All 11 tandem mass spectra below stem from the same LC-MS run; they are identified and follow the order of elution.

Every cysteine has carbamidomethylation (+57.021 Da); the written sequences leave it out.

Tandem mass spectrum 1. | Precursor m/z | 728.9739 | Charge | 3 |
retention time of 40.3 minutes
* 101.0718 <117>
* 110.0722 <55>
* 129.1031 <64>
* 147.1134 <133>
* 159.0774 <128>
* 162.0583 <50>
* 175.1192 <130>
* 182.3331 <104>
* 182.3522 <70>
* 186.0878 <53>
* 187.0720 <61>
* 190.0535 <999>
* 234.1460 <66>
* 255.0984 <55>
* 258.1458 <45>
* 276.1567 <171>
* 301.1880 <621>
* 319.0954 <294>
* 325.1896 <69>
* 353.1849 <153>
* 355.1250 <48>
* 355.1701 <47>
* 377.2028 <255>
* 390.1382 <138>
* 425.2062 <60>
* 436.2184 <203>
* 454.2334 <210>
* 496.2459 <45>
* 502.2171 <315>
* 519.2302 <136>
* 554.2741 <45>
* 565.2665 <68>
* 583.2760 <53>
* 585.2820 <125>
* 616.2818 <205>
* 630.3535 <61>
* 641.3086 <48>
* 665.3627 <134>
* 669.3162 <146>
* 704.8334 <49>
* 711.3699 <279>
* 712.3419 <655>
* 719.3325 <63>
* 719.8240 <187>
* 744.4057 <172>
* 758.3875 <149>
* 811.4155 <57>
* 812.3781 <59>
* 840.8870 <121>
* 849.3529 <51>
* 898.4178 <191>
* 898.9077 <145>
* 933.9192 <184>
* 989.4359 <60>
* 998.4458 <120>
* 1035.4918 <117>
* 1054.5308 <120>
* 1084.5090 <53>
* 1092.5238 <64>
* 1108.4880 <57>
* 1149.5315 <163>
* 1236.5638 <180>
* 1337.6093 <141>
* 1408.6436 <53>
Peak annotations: 147.1134 -> y1 +K; 301.1880 -> y3 +PG; 1035.4918 -> y10; 1092.5238 -> y11 +G; 1149.5315 -> y12 +G; 1236.5638 -> y13 +S; 1337.6093 -> y14 +T; 669.3162 -> y14²⁺; 1408.6436 -> y15 +A; 704.8334 -> y15²⁺; 812.3781 -> y17²⁺ +SQ; 840.8870 -> y18²⁺ +G; 898.4178 -> y19²⁺ +D; 933.9192 -> y20²⁺ +A; 998.4458 -> y21²⁺ +E; 190.0535 -> b1 +(ac)-M(ox); 319.0954 -> b2 +E; 390.1382 -> b3 +A; 129.1031 -> y1-H2O; 989.4359 -> y21-H2O²⁺; 255.0984 -> b2-CH4SO; 162.0583 -> a1; 159.0774 -> int(AD-CO); 187.0720 -> int(AD); 101.0718 -> immonium Q; 110.0722 -> immonium H
Hits: {"(ac)-M(ox)EADGSQATSGGPGEAQHDPGK": "secure"}
Monoisotopic mass: 2183.9026 Da
Backbone bonds with an ion: 13 of 21
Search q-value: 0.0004
Protein: RNA-binding protein Musashi homolog 2 (MSI2, A0A8V1AMH5)

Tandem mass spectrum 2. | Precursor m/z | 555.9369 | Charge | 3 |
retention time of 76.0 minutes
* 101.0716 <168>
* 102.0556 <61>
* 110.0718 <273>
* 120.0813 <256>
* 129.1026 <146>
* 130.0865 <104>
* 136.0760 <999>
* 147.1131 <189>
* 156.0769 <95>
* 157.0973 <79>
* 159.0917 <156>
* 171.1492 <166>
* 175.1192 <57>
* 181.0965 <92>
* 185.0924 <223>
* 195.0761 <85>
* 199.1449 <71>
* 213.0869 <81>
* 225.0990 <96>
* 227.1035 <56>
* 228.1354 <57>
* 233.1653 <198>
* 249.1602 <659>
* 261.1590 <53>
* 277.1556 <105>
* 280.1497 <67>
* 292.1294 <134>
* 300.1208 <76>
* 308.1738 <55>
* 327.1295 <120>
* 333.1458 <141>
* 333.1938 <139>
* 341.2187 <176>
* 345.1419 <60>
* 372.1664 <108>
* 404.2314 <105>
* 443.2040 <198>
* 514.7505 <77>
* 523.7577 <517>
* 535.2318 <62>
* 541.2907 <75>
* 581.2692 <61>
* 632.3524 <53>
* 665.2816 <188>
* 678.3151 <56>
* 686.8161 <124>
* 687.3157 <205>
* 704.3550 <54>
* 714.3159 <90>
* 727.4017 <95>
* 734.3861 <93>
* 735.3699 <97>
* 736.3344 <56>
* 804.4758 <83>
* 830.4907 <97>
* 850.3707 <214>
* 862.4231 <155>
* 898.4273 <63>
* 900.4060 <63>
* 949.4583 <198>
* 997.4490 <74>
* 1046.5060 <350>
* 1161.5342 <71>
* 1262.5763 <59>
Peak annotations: 147.1131 -> y1 +K; 341.2187 -> y3 +PP; 727.4017 -> y7; 228.1354 -> b2 +LN; 129.1026 -> y1-H2O; 130.0865 -> y1-NH3; 102.0556 -> immonium E
Hits: {"LNGEPSDPESAVEPPK": "probable"}
Monoisotopic mass: 1664.7893 Da
Backbone bonds with an ion: 4 of 15
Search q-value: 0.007

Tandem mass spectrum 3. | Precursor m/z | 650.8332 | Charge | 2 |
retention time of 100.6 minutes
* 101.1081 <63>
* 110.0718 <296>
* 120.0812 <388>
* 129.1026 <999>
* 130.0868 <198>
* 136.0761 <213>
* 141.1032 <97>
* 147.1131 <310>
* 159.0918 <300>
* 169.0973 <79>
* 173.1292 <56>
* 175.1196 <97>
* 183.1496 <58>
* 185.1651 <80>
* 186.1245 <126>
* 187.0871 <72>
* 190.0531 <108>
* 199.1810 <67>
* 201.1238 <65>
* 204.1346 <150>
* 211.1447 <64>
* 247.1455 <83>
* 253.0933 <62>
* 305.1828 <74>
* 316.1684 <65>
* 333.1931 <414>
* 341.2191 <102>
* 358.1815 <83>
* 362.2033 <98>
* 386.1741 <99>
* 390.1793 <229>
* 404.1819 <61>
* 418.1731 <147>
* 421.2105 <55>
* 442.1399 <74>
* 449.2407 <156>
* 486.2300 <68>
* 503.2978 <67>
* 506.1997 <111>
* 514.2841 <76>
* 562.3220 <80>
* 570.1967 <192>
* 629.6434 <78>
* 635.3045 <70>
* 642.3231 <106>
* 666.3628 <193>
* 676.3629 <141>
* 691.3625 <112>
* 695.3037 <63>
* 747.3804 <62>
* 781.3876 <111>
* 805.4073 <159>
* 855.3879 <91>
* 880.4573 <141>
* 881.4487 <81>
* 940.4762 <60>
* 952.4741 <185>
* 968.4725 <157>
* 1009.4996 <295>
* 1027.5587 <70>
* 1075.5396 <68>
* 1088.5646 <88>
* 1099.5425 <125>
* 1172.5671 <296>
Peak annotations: 147.1131 -> y1 +K; 333.1931 -> y2 +W; 503.2978 -> y4 +GI; 666.3628 -> y5 +Y; 781.3876 -> y6 +D; 880.4573 -> y7 +V; 1009.4996 -> y8 +E; 1172.5671 -> y9 +Y; 421.2105 -> b3 +KYE; 635.3045 -> b5 +VD; 855.3879 -> b7 +YG; 968.4725 -> b8 +I; 129.1026 -> y1-H2O; 130.0868 -> y1-NH3; 316.1684 -> y2-NH3; 404.1819 -> b3-NH3; 101.1081 -> a1; 940.4762 -> a8; 642.3231 -> precursor-NH3²⁺; 136.0761 -> immonium Y; 159.0918 -> immonium W
Hits: {"KYEVDYGIWK": "secure"}
Monoisotopic mass: 1299.6499 Da
Backbone bonds with an ion: 9 of 9
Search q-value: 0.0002
Protein: Nuclear pore complex protein (NUP107, A0A8V0YG74)

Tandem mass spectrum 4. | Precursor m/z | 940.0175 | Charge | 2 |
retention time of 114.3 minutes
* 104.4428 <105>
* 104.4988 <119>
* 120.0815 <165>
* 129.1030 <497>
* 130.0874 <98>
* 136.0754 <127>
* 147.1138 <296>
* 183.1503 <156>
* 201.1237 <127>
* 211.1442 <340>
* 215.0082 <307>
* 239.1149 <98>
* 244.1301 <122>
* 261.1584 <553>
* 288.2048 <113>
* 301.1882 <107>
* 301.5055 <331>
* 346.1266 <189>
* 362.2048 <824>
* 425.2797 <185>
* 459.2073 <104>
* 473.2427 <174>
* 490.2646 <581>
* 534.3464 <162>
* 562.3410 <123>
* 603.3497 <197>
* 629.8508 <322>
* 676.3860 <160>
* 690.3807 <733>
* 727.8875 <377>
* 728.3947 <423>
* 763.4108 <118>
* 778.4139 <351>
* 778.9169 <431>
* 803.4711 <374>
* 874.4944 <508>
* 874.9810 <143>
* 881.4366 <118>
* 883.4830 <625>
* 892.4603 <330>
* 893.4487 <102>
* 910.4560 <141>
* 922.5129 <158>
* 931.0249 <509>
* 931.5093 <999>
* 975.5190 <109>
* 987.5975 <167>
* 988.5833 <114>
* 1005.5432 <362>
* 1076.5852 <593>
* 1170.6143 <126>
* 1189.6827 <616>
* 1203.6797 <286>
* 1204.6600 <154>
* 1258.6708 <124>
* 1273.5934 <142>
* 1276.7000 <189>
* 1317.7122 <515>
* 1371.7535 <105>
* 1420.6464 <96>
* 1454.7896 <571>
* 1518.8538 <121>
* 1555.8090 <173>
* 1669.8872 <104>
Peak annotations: 147.1138 -> y1 +K; 261.1584 -> y2 +N; 362.2048 -> y3 +T; 490.2646 -> y4 +Q; 603.3497 -> y5 +I; 690.3807 -> y6 +S; 803.4711 -> y7 +L; 874.4944 -> y8 +A; 987.5975 -> y9 +I; 1203.6797 -> y11 +SE; 1317.7122 -> y12 +N; 1454.7896 -> y13 +H; 727.8875 -> y13²⁺; 1555.8090 -> y14 +T; 778.4139 -> y14²⁺; 883.4830 -> y16²⁺ +PL; 211.1442 -> b2 +LP; 425.2797 -> b4 +LT; 562.3410 -> b5 +H; 676.3860 -> b6 +N; 763.4108 -> b7 +S; 892.4603 -> b8 +E; 1005.5432 -> b9 +I; 1076.5852 -> b10 +A; 1189.6827 -> b11 +L; 1276.7000 -> b12 +S; 129.1030 -> y1-H2O; 130.0874 -> y1-NH3; 244.1301 -> y2-NH3; 473.2427 -> y4-NH3; 874.9810 -> y16-NH3²⁺; 1258.6708 -> b12-H2O; 629.8508 -> b12-H2O²⁺; 1371.7535 -> b13-H2O; 183.1503 -> a2; 534.3464 -> a5; 931.0249 -> precursor-H2O²⁺; 931.5093 -> precursor-NH3²⁺; 201.1237 -> int(LS); 239.1149 -> int(TH); 728.3947 -> y13²⁺ iso1; 778.9169 -> y14²⁺ iso1
Hits: {"LPLTHNSEIALSIQTNK": "secure"}
Monoisotopic mass: 1878.0211 Da
Backbone bonds with an ion: 16 of 16
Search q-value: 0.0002
Protein: Serine/threonine-protein kinase Chk2 (CHEK2, A1EAT1)

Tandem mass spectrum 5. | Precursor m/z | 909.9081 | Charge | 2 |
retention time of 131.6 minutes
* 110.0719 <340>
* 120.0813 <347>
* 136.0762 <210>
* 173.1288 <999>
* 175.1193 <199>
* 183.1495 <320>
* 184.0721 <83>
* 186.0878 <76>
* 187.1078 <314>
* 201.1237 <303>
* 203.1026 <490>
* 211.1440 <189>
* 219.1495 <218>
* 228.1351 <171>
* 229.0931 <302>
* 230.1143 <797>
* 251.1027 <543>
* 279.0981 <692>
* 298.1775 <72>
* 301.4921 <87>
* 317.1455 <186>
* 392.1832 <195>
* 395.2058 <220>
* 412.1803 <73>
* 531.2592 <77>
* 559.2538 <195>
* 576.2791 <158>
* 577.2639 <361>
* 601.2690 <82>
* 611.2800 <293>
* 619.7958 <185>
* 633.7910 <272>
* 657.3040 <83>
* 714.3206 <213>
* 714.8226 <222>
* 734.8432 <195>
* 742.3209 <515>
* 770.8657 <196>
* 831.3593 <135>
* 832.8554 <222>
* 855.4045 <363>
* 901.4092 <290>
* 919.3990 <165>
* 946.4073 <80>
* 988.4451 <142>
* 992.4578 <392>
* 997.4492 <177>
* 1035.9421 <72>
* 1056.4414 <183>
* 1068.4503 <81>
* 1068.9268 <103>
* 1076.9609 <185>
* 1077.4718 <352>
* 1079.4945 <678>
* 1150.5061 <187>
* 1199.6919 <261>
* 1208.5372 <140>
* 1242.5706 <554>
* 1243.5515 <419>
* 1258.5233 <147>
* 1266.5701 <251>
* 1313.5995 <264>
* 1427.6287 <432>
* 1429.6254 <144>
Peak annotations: 175.1193 -> y1 +R; 395.2058 -> y3 +YG; 611.2800 -> y5 +SE; 742.3209 -> y6 +M; 855.4045 -> y7 +I; 992.4578 -> y8 +H; 1079.4945 -> y9 +S; 1242.5706 -> y10 +Y; 1313.5995 -> y11 +A; 657.3040 -> y11²⁺; 1427.6287 -> y12 +N; 714.3206 -> y12²⁺; 770.8657 -> y13²⁺ +I; 279.0981 -> b2 +DY; 392.1832 -> b3 +I; 577.2639 -> b5 +NA; 1208.5372 -> b10; 559.2538 -> b5-H2O; 946.4073 -> b8-H2O; 251.1027 -> a2; 901.4092 -> precursor-NH3²⁺; 186.0878 -> int(NA); 228.1351 -> int(IN); 110.0719 -> immonium H; 136.0762 -> immonium Y; 714.8226 -> y12²⁺ iso1
Hits: {"DYINAYSHIMSEYGR": "secure"}
Monoisotopic mass: 1817.8043 Da
Backbone bonds with an ion: 11 of 14
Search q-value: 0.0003
Protein: Syntaxin-18 (STX18, A0A8V0Y2U5)

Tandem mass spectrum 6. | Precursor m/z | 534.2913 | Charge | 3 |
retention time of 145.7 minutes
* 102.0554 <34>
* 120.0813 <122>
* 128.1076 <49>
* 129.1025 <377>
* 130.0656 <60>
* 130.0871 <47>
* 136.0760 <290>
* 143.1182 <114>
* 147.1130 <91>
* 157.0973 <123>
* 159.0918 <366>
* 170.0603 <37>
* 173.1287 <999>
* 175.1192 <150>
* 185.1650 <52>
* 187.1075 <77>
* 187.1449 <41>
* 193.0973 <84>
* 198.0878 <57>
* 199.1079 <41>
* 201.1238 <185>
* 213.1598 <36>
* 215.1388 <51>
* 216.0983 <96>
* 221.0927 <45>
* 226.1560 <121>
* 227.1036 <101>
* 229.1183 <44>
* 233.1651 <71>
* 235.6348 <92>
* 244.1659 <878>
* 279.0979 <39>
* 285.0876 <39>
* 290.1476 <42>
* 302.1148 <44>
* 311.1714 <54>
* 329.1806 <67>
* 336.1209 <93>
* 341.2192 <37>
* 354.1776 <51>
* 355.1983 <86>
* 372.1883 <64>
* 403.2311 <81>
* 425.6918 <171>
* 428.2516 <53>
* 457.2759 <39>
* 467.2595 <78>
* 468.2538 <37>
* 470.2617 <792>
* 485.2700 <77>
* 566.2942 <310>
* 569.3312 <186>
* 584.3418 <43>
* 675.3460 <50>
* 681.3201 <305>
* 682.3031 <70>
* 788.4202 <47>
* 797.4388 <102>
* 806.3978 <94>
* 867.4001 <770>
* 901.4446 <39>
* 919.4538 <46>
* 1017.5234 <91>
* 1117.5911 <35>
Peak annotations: 147.1130 -> y1 +K; 244.1659 -> y2 +P; 187.1075 -> y3²⁺ +E; 470.2617 -> y4 +P; 235.6348 -> y4²⁺; 569.3312 -> y5 +V; 797.4388 -> y7 +DL; 1017.5234 -> y9 +GY; 157.0973 -> b2 +GV; 372.1883 -> b4 +NT; 485.2700 -> b5 +L; 584.3418 -> b6 +V; 919.4538 -> b9 +GYD; 130.0871 -> y1-NH3; 226.1560 -> y2-H2O; 355.1983 -> y3-H2O; 354.1776 -> b4-H2O; 467.2595 -> b5-H2O; 901.4446 -> b9-H2O; 129.1025 -> a2; 457.2759 -> a5; 185.1650 -> int(LV-CO); 187.1449 -> int(TL-CO); 193.0973 -> int(GY-CO); 198.0878 -> int(NT-H2O); 199.1079 -> int(PE-CO); 201.1238 -> int(DL-CO); 213.1598 -> int(LV); 215.1388 -> int(TL); 216.0983 -> int(NT); 221.0927 -> int(GY); 227.1036 -> int(PE); 229.1183 -> int(DL); 279.0979 -> int(YD); 311.1714 -> int(NTL-H2O); 329.1806 -> int(NTL); 336.1209 -> int(GYD); 428.2516 -> int(VNTL); 102.0554 -> immonium E; 136.0760 -> immonium Y
Hits: {"GVNTLVGYDLVPEPK": "secure"}
Monoisotopic mass: 1599.8508 Da
Backbone bonds with an ion: 11 of 14
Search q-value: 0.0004
Protein: Cytochrome c oxidase subunit 5A, mitochondrial (COX5A, A0A8V0ZU95)

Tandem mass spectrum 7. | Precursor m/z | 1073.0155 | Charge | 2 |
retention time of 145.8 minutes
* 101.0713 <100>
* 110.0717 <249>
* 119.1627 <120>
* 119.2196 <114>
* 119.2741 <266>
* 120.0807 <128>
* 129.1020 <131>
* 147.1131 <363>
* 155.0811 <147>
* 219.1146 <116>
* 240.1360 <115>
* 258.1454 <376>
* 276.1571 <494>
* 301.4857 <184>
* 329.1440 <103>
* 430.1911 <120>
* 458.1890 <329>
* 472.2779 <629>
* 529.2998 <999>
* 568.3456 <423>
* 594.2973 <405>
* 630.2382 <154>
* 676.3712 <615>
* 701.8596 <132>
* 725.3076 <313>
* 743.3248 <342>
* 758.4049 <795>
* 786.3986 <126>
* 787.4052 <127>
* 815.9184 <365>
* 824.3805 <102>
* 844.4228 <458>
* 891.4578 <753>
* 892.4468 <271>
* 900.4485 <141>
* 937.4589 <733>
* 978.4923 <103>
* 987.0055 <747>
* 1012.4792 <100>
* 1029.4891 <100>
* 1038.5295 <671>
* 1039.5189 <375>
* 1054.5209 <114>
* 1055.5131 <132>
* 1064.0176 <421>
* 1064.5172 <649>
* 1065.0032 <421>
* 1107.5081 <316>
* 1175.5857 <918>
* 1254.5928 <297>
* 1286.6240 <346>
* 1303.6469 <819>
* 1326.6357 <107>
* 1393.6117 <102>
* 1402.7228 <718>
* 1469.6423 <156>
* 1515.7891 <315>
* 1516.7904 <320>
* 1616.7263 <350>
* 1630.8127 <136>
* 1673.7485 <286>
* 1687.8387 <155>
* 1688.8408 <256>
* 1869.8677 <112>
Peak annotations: 147.1131 -> y1 +K; 276.1571 -> y2 +E; 472.2779 -> y4 +PV; 529.2998 -> y5 +G; 676.3712 -> y6 +F; 891.4578 -> y8 +SQ; 1038.5295 -> y9 +F; 1175.5857 -> y10 +H; 1303.6469 -> y11 +Q; 1402.7228 -> y12 +V; 701.8596 -> y12²⁺; 1515.7891 -> y13 +L; 758.4049 -> y13²⁺; 1630.8127 -> y14 +D; 815.9184 -> y14²⁺; 1687.8387 -> y15 +G; 844.4228 -> y15²⁺; 937.4589 -> y17²⁺ +GE; 987.0055 -> y18²⁺ +V; 329.1440 -> b4; 458.1890 -> b5 +E; 630.2382 -> b7 +GD; 743.3248 -> b8 +L; 1107.5081 -> b11 +VQH; 1254.5928 -> b12 +F; 1469.6423 -> b14 +SQ; 1616.7263 -> b15 +F; 1673.7485 -> b16 +G; 1869.8677 -> b18 +PV; 129.1020 -> y1-H2O; 258.1454 -> y2-H2O; 787.4052 -> y7-NH3; 1286.6240 -> y11-NH3; 900.4485 -> y16-NH3²⁺; 978.4923 -> y18-NH3²⁺; 725.3076 -> b8-H2O; 824.3805 -> b9-H2O; 430.1911 -> a5; 1064.0176 -> precursor-H2O²⁺; 1064.5172 -> precursor-NH3²⁺; 155.0811 -> int(GP); 101.0713 -> immonium Q; 110.0717 -> immonium H; 120.0807 -> immonium F; 1516.7904 -> y13 iso1; 1688.8408 -> y15 iso1
Hits: {"GDVGEGDLVQHFSQFGPVEK": "secure"}
Monoisotopic mass: 2144.0174 Da
Backbone bonds with an ion: 16 of 19
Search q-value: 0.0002
Protein: Heterogeneous nuclear ribonucleoprotein A0 (HNRNPA0, F1NCI5)

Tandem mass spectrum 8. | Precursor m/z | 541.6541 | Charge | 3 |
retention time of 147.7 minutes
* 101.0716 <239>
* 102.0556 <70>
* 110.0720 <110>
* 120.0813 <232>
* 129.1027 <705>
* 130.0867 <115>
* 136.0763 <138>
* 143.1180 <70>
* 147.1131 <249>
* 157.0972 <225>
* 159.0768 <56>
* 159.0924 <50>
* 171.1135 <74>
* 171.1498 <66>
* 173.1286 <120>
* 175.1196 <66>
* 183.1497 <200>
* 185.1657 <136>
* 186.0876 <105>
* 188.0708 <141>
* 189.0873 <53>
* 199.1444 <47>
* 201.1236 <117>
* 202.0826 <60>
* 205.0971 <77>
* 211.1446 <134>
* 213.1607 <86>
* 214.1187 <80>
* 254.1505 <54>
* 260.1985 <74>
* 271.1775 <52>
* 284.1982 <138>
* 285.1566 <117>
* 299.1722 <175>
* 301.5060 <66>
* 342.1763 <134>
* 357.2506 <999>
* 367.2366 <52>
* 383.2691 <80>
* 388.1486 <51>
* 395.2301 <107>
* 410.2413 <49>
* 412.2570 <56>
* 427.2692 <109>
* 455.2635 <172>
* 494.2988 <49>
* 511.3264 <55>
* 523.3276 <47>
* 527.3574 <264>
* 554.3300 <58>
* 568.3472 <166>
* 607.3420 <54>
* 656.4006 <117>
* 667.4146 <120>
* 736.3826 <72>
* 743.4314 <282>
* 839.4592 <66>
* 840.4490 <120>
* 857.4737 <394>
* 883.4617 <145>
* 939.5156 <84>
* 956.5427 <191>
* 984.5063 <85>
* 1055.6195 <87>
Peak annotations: 147.1131 -> y1 +K; 260.1985 -> y2 +I; 357.2506 -> y3 +P; 527.3574 -> y5 +GI; 656.4006 -> y6 +E; 743.4314 -> y7 +S; 857.4737 -> y8 +N; 956.5427 -> y9 +V; 1055.6195 -> y10 +V; 157.0972 -> b2 +GV; 285.1566 -> b3 +Q; 342.1763 -> b4 +G; 455.2635 -> b5 +I; 568.3472 -> b6 +I; 667.4146 -> b7 +V; 130.0867 -> y1-NH3; 839.4592 -> y8-H2O; 840.4490 -> y8-NH3; 939.5156 -> y9-NH3; 129.1027 -> a2; 427.2692 -> a5; 143.1180 -> int(GI-CO); 171.1135 -> int(GI); 171.1498 -> int(VV-CO); 183.1497 -> int(IP-CO); 185.1657 -> int(IV-CO); 186.0876 -> int(QG); 199.1444 -> int(VV); 202.0826 -> int(NS); 211.1446 -> int(IP); 213.1607 -> int(IV); 214.1187 -> int(VN); 284.1982 -> int(GII); 299.1722 -> int(QGI); 383.2691 -> int(GIIV); 388.1486 -> int(NSEG); 412.2570 -> int(QGII); 101.0716 -> immonium Q; 102.0556 -> immonium E
Hits: {"GVQGIIVVNSEGIPIK": "secure"}
Monoisotopic mass: 1621.9403 Da
Backbone bonds with an ion: 13 of 15
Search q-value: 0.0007
Protein: Dynein light chain roadblock (DYNLRB1, A0A8V0ZTZ2)

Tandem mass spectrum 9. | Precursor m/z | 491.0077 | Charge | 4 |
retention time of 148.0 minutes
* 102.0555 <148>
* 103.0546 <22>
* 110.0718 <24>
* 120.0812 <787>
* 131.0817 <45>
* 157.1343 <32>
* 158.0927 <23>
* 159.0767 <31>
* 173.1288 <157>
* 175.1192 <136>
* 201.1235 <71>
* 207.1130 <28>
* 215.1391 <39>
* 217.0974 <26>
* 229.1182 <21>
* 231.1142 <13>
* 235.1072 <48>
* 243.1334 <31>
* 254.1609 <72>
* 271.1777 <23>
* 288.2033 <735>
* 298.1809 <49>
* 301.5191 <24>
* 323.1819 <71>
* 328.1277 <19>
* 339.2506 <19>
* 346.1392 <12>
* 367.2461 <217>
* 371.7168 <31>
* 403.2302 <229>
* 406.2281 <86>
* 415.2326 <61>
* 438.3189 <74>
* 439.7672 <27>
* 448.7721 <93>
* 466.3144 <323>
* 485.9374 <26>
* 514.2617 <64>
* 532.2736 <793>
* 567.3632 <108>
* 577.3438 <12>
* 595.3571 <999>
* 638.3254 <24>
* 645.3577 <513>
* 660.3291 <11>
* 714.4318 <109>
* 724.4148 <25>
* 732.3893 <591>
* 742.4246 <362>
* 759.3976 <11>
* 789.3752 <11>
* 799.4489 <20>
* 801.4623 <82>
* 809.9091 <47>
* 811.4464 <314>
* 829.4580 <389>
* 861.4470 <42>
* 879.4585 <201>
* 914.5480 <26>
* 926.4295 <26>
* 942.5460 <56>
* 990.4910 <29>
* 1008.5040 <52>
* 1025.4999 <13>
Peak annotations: 175.1192 -> y1 +R; 660.3291 -> y5; 789.3752 -> y6 +E; 926.4295 -> y7 +H; 1025.4999 -> y8 +V; 638.3254 -> y10²⁺ +HL; 759.3976 -> y12²⁺ +LE; 809.9091 -> y13²⁺ +T; 159.0767 -> b2 +AS; 158.0927 -> y1-NH3; 131.0817 -> a2; 102.0555 -> immonium E; 110.0718 -> immonium H
Hits: {"ASAITLEHLVHELNEER": "probable"}
Monoisotopic mass: 1960.0014 Da
Backbone bonds with an ion: 9 of 16
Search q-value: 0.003
Protein: Kinesin family member 15 (KIF15, A0A8V0Z5V9)

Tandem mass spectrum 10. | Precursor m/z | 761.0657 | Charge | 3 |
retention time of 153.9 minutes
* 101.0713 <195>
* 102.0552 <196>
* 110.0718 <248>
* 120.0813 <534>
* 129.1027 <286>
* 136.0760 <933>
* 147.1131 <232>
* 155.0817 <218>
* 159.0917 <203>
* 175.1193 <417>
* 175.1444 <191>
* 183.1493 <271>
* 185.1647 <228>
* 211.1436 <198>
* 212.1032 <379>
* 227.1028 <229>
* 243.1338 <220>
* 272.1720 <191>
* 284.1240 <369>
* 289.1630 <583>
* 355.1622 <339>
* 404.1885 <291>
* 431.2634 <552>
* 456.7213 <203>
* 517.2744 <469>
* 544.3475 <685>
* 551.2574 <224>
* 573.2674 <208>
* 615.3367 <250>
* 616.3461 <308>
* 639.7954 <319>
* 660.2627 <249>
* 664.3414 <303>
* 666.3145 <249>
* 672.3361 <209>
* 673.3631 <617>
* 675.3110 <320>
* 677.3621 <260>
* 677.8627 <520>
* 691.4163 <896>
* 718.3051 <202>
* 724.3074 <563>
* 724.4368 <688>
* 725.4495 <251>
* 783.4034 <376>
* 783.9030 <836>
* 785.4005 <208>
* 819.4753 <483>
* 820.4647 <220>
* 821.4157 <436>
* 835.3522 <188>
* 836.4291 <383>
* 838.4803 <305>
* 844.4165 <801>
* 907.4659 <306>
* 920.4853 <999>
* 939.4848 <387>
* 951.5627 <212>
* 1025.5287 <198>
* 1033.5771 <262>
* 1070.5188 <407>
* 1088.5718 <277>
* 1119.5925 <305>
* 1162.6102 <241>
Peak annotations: 175.1193 -> y1 +R; 272.1720 -> y2 +P; 724.4368 -> y6; 838.4803 -> y7 +N; 951.5627 -> y8 +L; 844.4165 -> b8; 1070.5188 -> b10 +PE; 820.4647 -> y7-H2O; 1088.5718 -> y19-H2O²⁺; 102.0552 -> immonium E
Hits: {"SRPSSTLDPELM(ox)LNPEILPR": "probable"}
Monoisotopic mass: 2280.1784 Da
Backbone bonds with an ion: 7 of 19
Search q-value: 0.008
Protein: Golgin A3 (GOLGA3, A0A8V0ZGC2)

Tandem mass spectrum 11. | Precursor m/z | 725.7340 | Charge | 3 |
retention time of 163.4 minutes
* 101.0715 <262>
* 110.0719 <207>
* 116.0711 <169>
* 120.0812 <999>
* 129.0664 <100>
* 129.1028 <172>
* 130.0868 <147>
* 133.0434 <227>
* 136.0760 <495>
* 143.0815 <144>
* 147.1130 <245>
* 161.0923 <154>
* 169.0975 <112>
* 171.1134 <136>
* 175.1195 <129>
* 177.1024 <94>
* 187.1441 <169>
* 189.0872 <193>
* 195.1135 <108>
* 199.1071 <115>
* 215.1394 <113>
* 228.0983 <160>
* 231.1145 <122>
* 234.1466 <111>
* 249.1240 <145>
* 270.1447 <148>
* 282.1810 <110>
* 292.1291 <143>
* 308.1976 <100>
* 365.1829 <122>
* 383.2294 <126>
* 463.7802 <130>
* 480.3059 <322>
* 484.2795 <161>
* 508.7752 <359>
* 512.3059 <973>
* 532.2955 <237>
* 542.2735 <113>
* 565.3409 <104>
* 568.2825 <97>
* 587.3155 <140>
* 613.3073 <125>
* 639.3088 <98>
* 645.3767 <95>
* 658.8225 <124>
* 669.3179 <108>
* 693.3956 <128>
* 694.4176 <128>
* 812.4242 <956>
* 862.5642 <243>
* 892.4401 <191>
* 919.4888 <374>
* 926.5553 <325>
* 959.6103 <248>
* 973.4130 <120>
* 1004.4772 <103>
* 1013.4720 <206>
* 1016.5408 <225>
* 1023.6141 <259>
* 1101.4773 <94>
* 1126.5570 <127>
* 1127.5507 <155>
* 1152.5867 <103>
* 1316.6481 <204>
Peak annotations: 175.1195 -> y1 +R; 532.2955 -> y4 +PIM(ox); 645.3767 -> y5 +L; 926.5553 -> y8 +PAI; 463.7802 -> y8²⁺; 1023.6141 -> y9 +P; 512.3059 -> y9²⁺; 199.1071 -> b2 +TP; 270.1447 -> b3 +A; 383.2294 -> b4 +I; 484.2795 -> b5 +T; 694.4176 -> b7 +PI; 1152.5867 -> b11; 959.6103 -> y9-CH4SO; 480.3059 -> y9-CH4SO²⁺; 919.4888 -> b9-H2O; 171.1134 -> a2; 282.1810 -> int(PAI); 669.3179 -> int(PINENT)
Hits: {"TPAITPINENTPPAILPIM(ox)R": "secure"}
Monoisotopic mass: 2174.1769 Da
Backbone bonds with an ion: 10 of 19
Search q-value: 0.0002
Protein: NADH-ubiquinone oxidoreductase chain 5 (ND5, E5DED9)

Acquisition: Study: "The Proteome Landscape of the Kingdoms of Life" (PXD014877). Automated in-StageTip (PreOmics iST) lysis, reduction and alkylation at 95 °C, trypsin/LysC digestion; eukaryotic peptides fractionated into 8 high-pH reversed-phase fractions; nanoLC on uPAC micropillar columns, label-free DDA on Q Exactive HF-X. Proteins were digested with trypsin. Fragmentation by HCD.